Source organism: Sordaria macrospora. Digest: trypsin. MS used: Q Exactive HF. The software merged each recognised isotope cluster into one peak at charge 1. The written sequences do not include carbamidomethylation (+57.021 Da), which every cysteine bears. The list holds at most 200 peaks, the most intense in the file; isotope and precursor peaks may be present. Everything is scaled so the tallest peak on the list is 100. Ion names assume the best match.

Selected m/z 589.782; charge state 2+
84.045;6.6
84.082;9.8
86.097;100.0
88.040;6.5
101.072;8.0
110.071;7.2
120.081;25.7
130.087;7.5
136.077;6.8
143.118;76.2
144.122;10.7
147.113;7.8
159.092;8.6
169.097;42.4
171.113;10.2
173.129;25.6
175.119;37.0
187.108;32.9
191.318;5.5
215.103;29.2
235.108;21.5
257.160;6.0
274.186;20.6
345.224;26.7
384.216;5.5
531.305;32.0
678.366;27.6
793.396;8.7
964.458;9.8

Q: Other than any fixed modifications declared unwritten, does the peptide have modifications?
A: No.

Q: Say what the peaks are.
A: 175.12 is y1 +R; 274.19 is y2 +V; 345.22 is y3 +A; 531.31 is y4 +W; 678.37 is y5 +F; 793.40 is y6 +D; 964.46 is y8 +GN; 215.10 is b2 +VD; 257.16 is y2-NH3; 187.11 is a2; 143.12 is internal-AV-CO; 171.11 is internal-AV; 88.04 is immonium D; 120.08 is immonium F; 159.09 is immonium W; 144.12 is internal-AV-CO 13C

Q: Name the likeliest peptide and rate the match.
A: VDGNDFWAVR, 0.99